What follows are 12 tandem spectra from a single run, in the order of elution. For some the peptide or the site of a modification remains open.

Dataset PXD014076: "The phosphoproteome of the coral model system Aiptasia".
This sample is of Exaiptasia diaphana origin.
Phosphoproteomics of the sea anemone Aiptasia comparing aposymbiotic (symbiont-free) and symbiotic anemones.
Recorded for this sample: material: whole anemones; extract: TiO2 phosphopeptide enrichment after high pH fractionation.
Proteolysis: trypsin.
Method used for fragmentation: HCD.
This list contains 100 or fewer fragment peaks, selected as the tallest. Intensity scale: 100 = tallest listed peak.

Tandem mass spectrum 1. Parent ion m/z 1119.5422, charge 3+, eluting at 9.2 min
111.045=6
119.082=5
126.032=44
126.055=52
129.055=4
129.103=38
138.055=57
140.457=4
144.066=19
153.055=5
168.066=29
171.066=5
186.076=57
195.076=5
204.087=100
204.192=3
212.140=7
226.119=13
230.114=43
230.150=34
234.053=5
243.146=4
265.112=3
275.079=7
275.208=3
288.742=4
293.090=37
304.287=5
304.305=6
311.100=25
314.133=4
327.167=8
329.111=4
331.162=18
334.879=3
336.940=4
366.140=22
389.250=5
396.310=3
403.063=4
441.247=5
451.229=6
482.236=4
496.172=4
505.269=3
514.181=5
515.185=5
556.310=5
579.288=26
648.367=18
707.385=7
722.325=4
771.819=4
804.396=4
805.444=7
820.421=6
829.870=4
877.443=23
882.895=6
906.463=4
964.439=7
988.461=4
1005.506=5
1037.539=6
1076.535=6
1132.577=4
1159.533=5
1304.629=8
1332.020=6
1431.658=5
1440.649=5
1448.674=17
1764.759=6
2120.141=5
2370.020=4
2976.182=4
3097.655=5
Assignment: TQTKPPQQQPQTVQSQ[Deamidated]EDNNAQGGDSTANKK at M+2
Conf.: 0.70
Next best: TQTKPPQQQPQTVQSQEDNN[Deamidated]AQGGDSTANKK at M+2 [0.10]; TQTKPPQQQPQTVQSQEDN[Deamidated]NAQGGDSTANKK at M+2 [0.10]
Precursor neutral mass: 3355.605 Da (M+2 peak)
Peak assignments for the first candidate:
b2 230.114
y1-H2O 129.103
int PPQQQ 579.288
y9 877.443
y6 648.367
b3 331.162
y27++ 1448.674
y13 1304.629
int PQT 327.167
y8 820.421
int PPQQ 451.229
y11 1076.535
b9 1037.539
y17 1764.759
y17++ 882.895
y22++ 1159.533
y3 389.250
b4-H2O 441.247
b5 556.310
y10 1005.506
int PQQQ 482.236
b3-NH3 314.133
y10-NH3 988.461
y2 275.208

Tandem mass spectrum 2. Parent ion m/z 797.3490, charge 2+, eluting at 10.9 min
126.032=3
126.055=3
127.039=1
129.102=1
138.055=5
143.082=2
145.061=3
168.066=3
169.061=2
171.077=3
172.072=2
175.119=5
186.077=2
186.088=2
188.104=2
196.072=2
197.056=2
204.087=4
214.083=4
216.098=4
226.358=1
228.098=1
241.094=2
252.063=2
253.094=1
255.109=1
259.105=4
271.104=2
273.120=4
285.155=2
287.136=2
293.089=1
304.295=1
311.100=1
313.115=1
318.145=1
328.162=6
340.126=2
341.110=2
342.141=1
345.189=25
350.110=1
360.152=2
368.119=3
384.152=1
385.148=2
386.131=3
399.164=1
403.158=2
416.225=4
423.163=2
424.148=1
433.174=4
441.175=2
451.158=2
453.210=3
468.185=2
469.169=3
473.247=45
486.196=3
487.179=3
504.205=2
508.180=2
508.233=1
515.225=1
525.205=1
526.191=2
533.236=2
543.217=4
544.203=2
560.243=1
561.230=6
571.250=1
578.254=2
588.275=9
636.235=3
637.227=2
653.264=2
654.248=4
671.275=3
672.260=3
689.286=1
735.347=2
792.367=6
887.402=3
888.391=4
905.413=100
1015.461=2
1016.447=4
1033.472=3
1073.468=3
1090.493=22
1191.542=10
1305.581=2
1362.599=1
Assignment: GSSGNTGQP[Oxidation]GFDGAP[Oxidation]GR
Conf.: 0.75
Next best: -
Precursor neutral mass: 1592.683 Da
Peak assignments:
y9 905.413
y5 473.247
y3 345.189
y11 1090.493
y12 1191.542
y6 588.275
y8 792.367
y3-NH3 328.162
b7 561.230
y1 175.119
y10-NH3 1016.447
int GNT 273.120
y9-NH3 888.391
int P[Oxidation]GFD 433.174
b7-H2O 543.217
y4 416.225
int NT 216.098
int SGN 259.105
b3-H2O 214.083
int P[Oxidation]G 171.077
y10 1033.472
b5-NH3 386.131
b6-H2O 486.196
b8-NH3 672.260
b2 145.061
y9++ 453.210
y11-NH3 1073.468
y9-H2O 887.402
b6-NH3 487.179
b8-H2O 671.275
b6 504.205
int NT-CO 188.104
b4-H2O 271.104
y7 735.347
int SGNT 360.152
y13 1305.581
b5-H2O 385.148
a7 533.236
int TGQ 287.136
y10-H2O 1015.461
int P[Oxidation]G-CO 143.082
int GQ 186.088
int SGN-H2O 241.094
int GN 172.072
b5 403.158
b7-NH3 544.203
int GNT-H2O 255.109
y10-H2O++ 508.233
b8 689.286
int P[Oxidation]GF 318.145
y14 1362.599
y6-NH3 571.250

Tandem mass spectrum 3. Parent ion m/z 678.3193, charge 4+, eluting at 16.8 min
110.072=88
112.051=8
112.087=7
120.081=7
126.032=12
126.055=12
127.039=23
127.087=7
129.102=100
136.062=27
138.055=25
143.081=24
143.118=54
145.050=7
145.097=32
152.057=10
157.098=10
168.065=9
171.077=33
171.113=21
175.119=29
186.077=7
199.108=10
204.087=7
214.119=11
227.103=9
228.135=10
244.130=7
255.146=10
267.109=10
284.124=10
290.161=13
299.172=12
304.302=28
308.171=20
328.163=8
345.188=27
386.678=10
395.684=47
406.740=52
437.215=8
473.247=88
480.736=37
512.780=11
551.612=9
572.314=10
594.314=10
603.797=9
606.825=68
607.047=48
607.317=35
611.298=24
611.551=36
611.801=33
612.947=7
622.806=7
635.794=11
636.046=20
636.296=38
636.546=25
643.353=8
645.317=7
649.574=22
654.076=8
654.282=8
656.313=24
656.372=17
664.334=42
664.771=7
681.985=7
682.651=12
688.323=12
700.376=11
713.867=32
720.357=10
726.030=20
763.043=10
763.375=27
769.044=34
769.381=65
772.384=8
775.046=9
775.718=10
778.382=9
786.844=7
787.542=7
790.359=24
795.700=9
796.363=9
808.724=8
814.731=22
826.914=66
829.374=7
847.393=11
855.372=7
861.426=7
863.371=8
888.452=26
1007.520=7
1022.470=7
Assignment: AVHENRPSS[Phospho]PEVDTSPDRPTSVPR
Conf.: 0.90
Next best: AVHENRPS[Phospho]SPEVDTSPDRPTSVPR [0.10]
Formula: C109H177N36O43P; Monoisotopic mass: 2709.2508 Da; Precursor mass error: -1.0 ppm; Intensity explained: 38%; Backbone bonds with an ion: 12 of 23; Precursor neutral mass: 2709.248 Da; Residues whose order the peaks leave open: A1-V2, N5-S9, T14-S15, P16-D17, P19-P23
Peak assignments for the first candidate:
imm. H 110.072
y11++ 606.825
y15++ 826.914
y14-H2O++ 769.381
a2 143.118
y7++ 406.740
y12++ 664.334
y22++++ M+2 636.296
b9-H3PO4++ 480.736
y13++ 713.867
y1 175.119
y22++++ M+3 636.546
b2 171.113
b3 308.171
y22++++ M+1 636.046
y6 656.372
b3-H2O 290.161
y22+++ 847.393
y9++ 512.780
y22++++ 635.794
y2-NH3 255.146
y14++ 778.382
y15+++ 551.612
b4 437.215
imm. R-NH3 112.087
y16-H3PO4++ 861.426
y9-NH3 1007.520

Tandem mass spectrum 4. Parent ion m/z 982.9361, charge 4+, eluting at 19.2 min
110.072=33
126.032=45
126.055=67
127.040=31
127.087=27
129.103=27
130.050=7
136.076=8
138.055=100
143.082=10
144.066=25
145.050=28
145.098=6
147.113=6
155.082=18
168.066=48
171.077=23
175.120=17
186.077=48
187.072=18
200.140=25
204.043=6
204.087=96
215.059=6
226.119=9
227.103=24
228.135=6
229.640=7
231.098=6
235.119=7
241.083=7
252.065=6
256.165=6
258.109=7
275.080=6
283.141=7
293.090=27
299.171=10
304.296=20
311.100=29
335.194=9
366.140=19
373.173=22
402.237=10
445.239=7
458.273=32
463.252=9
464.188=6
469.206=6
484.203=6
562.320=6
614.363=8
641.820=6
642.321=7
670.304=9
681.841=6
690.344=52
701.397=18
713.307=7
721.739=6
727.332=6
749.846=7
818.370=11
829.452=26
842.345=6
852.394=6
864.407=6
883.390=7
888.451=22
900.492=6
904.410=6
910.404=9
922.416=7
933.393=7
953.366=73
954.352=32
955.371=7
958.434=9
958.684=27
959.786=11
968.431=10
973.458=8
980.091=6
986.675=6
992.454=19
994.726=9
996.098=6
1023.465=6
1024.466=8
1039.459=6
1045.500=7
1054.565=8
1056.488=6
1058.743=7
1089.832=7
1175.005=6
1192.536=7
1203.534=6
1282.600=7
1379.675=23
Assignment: YSTGHEYDPHNDS[Phospho]PTNRSSVSHPPDEEIHVQSTK at M+1
Conf.: 0.35
Next best: YSTGHEYDPHNDSPTNRSS[Phospho]VSHPPDEEIHVQSTK at M+1 [0.05]
Precursor neutral mass: 3927.715 Da (M+1 peak)
Peak assignments for the first candidate:
b8 953.366
y12++ 690.344
imm. H 110.072
y1-H2O 129.103
y12 1379.675
y26+++ 992.454
y4 463.252
y3 335.194
imm. Y 136.076
y4-H2O 445.239
y11++ M+1 642.321
y1 147.113
y11++ 641.820
y5 562.320
b15-H3PO4++ 842.345

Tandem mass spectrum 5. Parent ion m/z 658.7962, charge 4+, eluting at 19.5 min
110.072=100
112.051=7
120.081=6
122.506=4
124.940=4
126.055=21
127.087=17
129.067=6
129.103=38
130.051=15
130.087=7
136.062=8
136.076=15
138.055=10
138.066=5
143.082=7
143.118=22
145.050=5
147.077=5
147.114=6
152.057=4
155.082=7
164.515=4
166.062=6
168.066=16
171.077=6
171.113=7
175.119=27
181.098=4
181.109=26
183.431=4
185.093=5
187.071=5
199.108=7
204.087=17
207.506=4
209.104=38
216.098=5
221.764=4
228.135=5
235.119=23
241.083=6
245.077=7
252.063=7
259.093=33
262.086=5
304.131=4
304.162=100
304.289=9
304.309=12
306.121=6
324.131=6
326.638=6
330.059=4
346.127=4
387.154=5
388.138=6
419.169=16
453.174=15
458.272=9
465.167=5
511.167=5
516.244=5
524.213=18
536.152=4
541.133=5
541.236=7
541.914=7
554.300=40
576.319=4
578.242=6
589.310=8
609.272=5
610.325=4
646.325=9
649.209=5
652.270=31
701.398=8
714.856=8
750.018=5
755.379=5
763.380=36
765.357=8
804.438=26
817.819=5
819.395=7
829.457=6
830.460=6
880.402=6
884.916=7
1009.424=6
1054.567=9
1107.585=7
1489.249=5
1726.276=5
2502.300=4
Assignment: HADEAQLNEPHDS[Phospho]PPIQRPDER at M+1
Conf.: 0.90
Next best: HADEAQLN[Deamidated]EPHDS[Phospho]PPIQRPDER [0.05]
Formula: C106H164N35O42P; Monoisotopic mass: 2630.1511 Da; Intensity explained: 48%; Backbone bonds with an ion: 11 of 21; Precursor neutral mass: 2631.156 Da (M+1 peak); Residues whose order the peaks leave open: H1-A2, N8-E9, P10-S13, P14-R18, P19-D20
Peak assignments for the first candidate:
y2 304.162
imm. H 110.072
y9++ 554.300
b2 209.104
y13-H3PO4++ 763.380
b6 652.270
y1 175.119
a2 181.109
int PH 235.119
b5 524.213
b4 453.174
y11-H3PO4++ 646.325
y12-H3PO4++ 714.856
b7 765.357
y9 1107.585
y15-H3PO4++ 884.916
y13+++ 541.914
int DE 245.077
b3 324.131
b3-H2O 306.121
b6++ 326.638
y4 516.244
int ADEA 387.154
int LN 228.135
int AD 187.071

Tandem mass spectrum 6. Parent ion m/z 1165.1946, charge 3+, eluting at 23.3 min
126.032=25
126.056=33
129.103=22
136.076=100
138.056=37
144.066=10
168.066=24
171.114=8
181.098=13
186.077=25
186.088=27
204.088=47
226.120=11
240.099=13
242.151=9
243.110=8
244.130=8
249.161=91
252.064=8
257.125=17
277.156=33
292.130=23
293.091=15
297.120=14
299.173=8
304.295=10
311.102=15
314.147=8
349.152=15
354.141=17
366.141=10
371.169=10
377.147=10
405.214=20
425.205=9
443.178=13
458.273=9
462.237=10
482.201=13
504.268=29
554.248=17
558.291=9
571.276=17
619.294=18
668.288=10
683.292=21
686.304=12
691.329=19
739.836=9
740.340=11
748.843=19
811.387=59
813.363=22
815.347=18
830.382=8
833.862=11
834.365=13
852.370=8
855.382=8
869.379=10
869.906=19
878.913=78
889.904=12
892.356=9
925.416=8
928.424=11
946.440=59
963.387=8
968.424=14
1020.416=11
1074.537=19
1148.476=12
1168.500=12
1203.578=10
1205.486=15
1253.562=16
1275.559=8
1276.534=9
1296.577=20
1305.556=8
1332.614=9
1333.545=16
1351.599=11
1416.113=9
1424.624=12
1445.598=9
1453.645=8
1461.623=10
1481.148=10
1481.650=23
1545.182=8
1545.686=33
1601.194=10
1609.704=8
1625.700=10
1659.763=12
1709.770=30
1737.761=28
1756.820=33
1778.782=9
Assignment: LYQGAGGQQGGEQQQGGAPPTEEEKPTEDKDEL and a sodium ion in place of a proton (+21.982 Da), position not fixed by the fragments
Conf.: 0.90
Next best: -
Precursor neutral mass: 3492.562 Da
Peak assignments:
imm. Y 136.076
a2 249.161
y15++ 878.913
y8 946.440
b2 277.156
y15 1756.820
y13-NH3 1545.686
a18 1709.770
y4 504.268
b18 1737.761
int GAG 186.088
y28++ M+1 1481.650
int PPTEEE 683.292
b3 405.214
y9 1074.537
y15-H2O++ 869.906
y5 619.294
int PPTEE 554.248
int PTEDK 571.276
int QGA 257.125
int YQG 349.152
int PTED 443.178
int PTEDKD 686.304
b14 1424.624
b12 1168.500
y14 1659.763
int GAP 226.120
y25-NH3++ 1351.599
y8-H2O 928.424
b4 462.237
y28++ 1481.148
int GGQQ 371.169
y10 1203.578
int PPTE 425.205
y11 1332.614
b16 1609.704
y30++ 1545.182
int GGQ 243.110
y14++ 830.382
int GQQ 314.147

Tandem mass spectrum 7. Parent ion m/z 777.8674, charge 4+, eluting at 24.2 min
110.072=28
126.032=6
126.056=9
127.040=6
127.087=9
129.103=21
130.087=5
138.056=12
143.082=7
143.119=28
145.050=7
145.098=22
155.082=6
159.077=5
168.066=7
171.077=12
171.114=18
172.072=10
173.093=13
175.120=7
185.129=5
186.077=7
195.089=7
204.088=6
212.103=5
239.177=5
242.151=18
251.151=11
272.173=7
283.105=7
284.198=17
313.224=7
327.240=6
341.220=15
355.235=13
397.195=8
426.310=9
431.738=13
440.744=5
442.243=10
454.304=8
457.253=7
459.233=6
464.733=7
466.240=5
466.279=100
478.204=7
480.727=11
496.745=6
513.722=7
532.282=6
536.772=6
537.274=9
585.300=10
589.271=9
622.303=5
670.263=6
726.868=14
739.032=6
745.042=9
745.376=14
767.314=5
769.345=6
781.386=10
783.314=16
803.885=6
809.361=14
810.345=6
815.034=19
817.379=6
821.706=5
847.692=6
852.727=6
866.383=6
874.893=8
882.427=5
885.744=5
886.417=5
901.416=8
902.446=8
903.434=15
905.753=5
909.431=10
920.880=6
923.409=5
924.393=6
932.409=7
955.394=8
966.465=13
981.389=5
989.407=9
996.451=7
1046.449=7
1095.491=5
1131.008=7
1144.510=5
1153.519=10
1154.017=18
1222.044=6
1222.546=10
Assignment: LGIAVIHGEQKDDNFEEHDGRNS[Phospho]PPPR at M+1
Conf.: 0.99
Next best: -
Formula: C129H200N41O47P; Monoisotopic mass: 3106.4258 Da; Intensity explained: 39%; Backbone bonds with an ion: 10 of 26; Precursor neutral mass: 3107.440 Da (M+1 peak); Residues whose order the peaks leave open: L1-G2, H7-K11, D12-D19, G20-S23
Peak assignments:
y4 466.279
imm. H 110.072
a2 143.119
int GIA 242.151
y20-H3PO4++ M+1 1154.017
b2 171.114
b3 284.198
int GIAV 341.220
b4 355.235
y8-H3PO4++ 431.738
y8++ 480.727
y20-H3PO4++ 1153.519
y21-H3PO4++ M+1 1222.546
a5 426.310
b5 454.304
y15-H3PO4++ 874.893
y17-H3PO4++ 996.451
y1 175.120
y16-H3PO4++ 932.409
y2 272.173
y21+++ 847.692
y14-H3PO4++ 817.379
a4 327.240
y21-H3PO4++ 1222.044
y11-H3PO4++ 622.303
y16++ 981.389

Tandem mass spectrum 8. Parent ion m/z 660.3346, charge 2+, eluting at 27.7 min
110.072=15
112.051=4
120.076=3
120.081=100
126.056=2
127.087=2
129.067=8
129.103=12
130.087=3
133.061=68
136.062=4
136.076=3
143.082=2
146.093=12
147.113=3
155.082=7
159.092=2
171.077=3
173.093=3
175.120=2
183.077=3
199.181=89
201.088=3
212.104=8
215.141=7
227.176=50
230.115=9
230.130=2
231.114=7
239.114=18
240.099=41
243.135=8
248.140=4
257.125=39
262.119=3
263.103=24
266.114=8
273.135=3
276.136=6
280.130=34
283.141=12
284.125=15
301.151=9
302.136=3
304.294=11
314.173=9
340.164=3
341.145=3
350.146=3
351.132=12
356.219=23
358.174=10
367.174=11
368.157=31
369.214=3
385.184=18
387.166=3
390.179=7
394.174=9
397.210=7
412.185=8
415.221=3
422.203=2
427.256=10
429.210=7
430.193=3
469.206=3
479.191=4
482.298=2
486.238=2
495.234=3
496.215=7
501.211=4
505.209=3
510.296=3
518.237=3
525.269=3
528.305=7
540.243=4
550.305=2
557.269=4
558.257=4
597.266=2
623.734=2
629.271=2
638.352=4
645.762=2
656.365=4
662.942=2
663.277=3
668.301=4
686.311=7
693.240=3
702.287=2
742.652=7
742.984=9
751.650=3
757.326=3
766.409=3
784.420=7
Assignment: LIEATQQQQFN
Conf.: 0.99
Next best: -
Formula: C57H90N16O20; Monoisotopic mass: 1318.6517 Da; Precursor mass error: +2.2 ppm; Intensity explained: 64%; Backbone bonds with an ion: 8 of 10; Precursor neutral mass: 1318.655 Da; Residues whose order the peaks leave open: none
Peak assignments:
imm. F 120.081
a2 199.181
y1 133.061
b2 227.176
int QQ 257.125
y2 280.130
y2-NH3 263.103
b3 356.219
int QQQ 385.184
int EAT-H2O 284.125
int ATQ-H2O 283.141
b4 427.256
int TQQ 358.174
int ATQ 301.151
int TQ 230.115
int IEA 314.173
int IE 243.135
int TQ-H2O 212.104
y3-H2O 390.179
b5 528.305
int ATQQ 429.210
int AT-H2O 155.082
b7 784.420
int IE-CO 215.141
int QF 276.136
b6-H2O 638.352
int QF-CO 248.140
b6 656.365
b5-H2O 510.296
int EAT 302.136
b7-H2O 766.409
int EATQ 430.193
int EA 201.088
y4-H2O 518.237
int AT 173.093
int TQQ-H2O 340.164
int IEAT 415.221
int EA-H2O 183.077
y2-H2O 262.119

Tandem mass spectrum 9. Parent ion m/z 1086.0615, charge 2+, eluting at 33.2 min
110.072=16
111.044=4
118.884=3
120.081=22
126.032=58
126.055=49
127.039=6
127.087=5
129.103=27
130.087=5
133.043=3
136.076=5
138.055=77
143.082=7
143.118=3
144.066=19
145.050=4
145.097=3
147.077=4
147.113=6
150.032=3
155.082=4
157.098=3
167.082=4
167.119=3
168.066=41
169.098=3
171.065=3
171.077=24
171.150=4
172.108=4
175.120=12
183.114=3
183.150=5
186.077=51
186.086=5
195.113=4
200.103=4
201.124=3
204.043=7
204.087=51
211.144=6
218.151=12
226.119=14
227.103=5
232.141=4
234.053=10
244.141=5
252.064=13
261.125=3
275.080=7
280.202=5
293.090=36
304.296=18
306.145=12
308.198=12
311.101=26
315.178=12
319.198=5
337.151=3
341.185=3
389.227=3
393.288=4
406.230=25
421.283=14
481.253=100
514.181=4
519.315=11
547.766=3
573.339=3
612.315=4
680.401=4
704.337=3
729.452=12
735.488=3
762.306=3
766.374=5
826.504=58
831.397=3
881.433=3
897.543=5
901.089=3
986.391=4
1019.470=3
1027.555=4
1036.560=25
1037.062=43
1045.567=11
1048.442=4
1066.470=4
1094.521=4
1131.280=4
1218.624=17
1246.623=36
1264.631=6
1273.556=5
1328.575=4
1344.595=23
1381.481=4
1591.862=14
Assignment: SRAPS[Phospho]PPASNEVAPPLISTAK at M+1
Conf.: 0.80
Next best: S[Phospho]RAPSPPASNEVAPPLISTAK at M+1 [0.10]
Precursor neutral mass: 2170.108 Da (M+1 peak)
Peak assignments for the first candidate:
b5-H3PO4 481.253
y8 826.504
parent-H3PO4++ M+1 1037.062
b13-H3PO4 1246.623
y1-H2O 129.103
parent-H3PO4++ 1036.560
y4 406.230
b13 1344.595
int PPLI 421.283
y16 1591.862
y2 218.151
int PPL 308.198
y7 729.452
b3 315.178
y5 519.315
y1 147.113
y9 897.543
b12 1273.556
y3 319.198
b2 244.141
y1-NH3 130.087
y2-NH3 201.124

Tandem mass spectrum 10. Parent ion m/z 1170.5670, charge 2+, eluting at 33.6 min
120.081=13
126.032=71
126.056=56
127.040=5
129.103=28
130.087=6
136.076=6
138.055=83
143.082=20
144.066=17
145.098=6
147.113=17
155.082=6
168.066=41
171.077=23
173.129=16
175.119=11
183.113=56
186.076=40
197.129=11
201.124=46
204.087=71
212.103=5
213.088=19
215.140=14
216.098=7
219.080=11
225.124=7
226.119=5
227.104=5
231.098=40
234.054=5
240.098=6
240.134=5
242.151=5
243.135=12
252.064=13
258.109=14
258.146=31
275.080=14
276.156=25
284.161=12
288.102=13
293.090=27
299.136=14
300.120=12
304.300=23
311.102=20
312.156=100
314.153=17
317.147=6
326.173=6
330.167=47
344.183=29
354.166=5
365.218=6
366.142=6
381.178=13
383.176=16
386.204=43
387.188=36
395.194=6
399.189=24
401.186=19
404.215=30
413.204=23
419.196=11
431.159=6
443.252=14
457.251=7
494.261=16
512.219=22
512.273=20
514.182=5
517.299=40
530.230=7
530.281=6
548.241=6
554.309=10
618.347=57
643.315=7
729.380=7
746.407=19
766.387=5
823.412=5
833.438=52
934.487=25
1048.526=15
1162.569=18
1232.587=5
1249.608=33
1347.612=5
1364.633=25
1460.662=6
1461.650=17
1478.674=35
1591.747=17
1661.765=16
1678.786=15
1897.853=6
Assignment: VTELSMSLNDSNNTSQTLQEK at M+1
Conf.: 0.99
Next best: -
Formula: C94H159N27O40S; Monoisotopic mass: 2338.0958 Da; Intensity explained: 57%; Backbone bonds with an ion: 19 of 20; Precursor neutral mass: 2339.119 Da (M+1 peak); Residues whose order the peaks leave open: V1-T2
Peak assignments:
b3-H2O 312.156
y5 618.347
b2-H2O 183.113
y7 833.438
b3 330.167
b2 201.124
y3-H2O 386.204
int TE 231.098
y4 517.299
y3-NH3 387.188
y13 1478.674
y11 1249.608
y2-H2O 258.146
y3 404.215
int TEL 344.183
y1-H2O 129.103
y8 934.487
y12 1364.633
y2 276.156
b5-H2O 512.273
int TE-H2O 213.088
y6 746.407
y10 1162.569
y1 147.113
y14 1591.747
y13-NH3 1461.650
a2 173.129
y15-NH3 1661.765
y15 1678.786
y9 1048.526
int TL 215.140
int TSQ-H2O 299.136
b4 443.252
int QE 258.109
int EL 243.135
int TL-H2O 197.129
int LSMS 419.196
int SM 219.080
y6-NH3 729.380
int EL-H2O 225.124
int NT 216.098
b6-H2O 643.315
int QE-H2O 240.098
b5 530.281
int TEL-H2O 326.173
y13-H2O 1460.662
int TSQ 317.147
y1-NH3 130.087
y11-NH3 1232.587
int LQ 242.151
y12-NH3 1347.612

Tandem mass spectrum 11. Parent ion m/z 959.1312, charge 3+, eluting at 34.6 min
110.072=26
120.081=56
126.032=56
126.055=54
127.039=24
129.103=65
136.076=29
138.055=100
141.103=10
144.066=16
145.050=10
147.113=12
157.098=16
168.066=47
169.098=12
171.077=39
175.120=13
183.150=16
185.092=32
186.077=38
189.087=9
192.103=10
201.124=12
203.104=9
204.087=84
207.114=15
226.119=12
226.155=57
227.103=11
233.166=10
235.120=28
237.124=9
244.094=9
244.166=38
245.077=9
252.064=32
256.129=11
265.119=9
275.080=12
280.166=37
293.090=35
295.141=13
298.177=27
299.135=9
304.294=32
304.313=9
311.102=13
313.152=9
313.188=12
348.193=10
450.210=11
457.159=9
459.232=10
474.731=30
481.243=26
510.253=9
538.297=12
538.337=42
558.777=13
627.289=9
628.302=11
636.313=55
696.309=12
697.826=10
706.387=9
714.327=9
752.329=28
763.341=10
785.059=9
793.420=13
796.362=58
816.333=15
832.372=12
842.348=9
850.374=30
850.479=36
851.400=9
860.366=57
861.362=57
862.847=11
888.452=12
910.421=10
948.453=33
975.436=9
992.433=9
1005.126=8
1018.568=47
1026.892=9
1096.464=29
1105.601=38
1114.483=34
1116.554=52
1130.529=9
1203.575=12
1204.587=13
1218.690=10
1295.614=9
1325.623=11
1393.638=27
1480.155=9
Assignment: YTPHQSPTDSPISFISPAPSQPKS[Phospho]PK at M+1
Conf.: 0.99
Next best: -
Formula: C126H193N32O43P; Monoisotopic mass: 2873.3637 Da; Intensity explained: 44%; Backbone bonds with an ion: 12 of 25; Precursor neutral mass: 2874.372 Da (M+1 peak); Residues whose order the peaks leave open: Y1-T2, P3-Q5, P7-S10, P11-I15, S20-Q21, P22-S24
Peak assignments:
y1-H2O 129.103
y2-H2O 226.155
imm. F 120.081
y5 636.313
y10 1116.554
y10-H3PO4 1018.568
y5-H3PO4 538.337
y11-H3PO4 1105.601
y2 244.166
int SPI-H2O 280.166
y8-H3PO4 850.479
b10 1114.483
y8 948.453
y8++ 474.731
imm. Y 136.076
b10-H2O 1096.464
b13-H2O 1393.638
int SPI 298.177
imm. H 110.072
int PAPSQ 481.243
y3-H3PO4++ 157.098
int QSP-H2O 295.141
y10++ 558.777
y11 M+1 1204.587
y3-H3PO4 313.188
int PSQPK 538.297
b6-H2O 696.309
y1 147.113
y11 1203.575
int SPA 256.129
int PHQS 450.210
y12-H3PO4 1218.690
int ISF 348.193
b2 265.119
a2 237.124
b6 714.327
y7 851.400
int QSP 313.152
b5 627.289
y9++ 510.253

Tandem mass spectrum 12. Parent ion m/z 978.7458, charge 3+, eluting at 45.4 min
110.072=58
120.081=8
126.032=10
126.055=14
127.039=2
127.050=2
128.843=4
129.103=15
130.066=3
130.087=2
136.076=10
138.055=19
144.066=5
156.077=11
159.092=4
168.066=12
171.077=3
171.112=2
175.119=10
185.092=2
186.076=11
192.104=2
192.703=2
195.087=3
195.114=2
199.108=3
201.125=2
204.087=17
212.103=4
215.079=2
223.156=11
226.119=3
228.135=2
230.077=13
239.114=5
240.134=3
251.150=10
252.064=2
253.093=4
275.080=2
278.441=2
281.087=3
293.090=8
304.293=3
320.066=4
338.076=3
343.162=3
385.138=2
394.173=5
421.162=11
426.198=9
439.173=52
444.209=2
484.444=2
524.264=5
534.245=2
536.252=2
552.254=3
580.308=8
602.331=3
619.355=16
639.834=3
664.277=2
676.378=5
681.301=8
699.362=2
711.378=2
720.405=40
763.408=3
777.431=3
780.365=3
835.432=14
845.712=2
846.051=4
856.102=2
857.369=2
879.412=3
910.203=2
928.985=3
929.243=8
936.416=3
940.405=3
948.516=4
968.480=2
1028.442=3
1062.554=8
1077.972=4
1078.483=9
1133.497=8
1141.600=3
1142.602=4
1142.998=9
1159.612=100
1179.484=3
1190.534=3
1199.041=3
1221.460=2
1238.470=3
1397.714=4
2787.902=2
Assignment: WDHIEVS[Phospho]DDEDDTHPNIDTPSLFR at M+1
Conf.: 0.99
Next best: -
Formula: C123H178N33O49P; Monoisotopic mass: 2932.2189 Da; Intensity explained: 60%; Backbone bonds with an ion: 13 of 23; Precursor neutral mass: 2933.216 Da (M+1 peak); Residues whose order the peaks leave open: W1-H3, S7-D8, D9-D12, T13-H14, P20-F23
Peak assignments:
y10 1159.612
imm. H 110.072
b3 439.173
y6 720.405
y5 619.355
y7 835.432
b3-H2O 421.162
int HI-CO 223.156
int HI 251.150
y1 175.119
y19-H3PO4++ M+1 1078.483
y9 1062.554
imm. F 120.081
y10++ 580.308
b5 681.301
a4 524.264
int TH 239.114
int DH 253.093
y8 948.516
y10-H2O M+1 1142.602
int PN 212.103
imm. W 159.092
y19-H3PO4++ 1077.972
y12 1397.714
b4 552.254
int NID 343.162
y11-H2O++ 639.834
y16++ 936.416
y5-NH3 602.331
b6 780.365
int TP 199.108
y10-H2O 1141.600
y18-H3PO4++ 1028.442
y21-H3PO4++ 1199.041
y12++ 699.362
b4-H2O 534.245
int NI 228.135
int SL 201.125
int PS 185.092
int TP-CO 171.112
int NIDT 444.209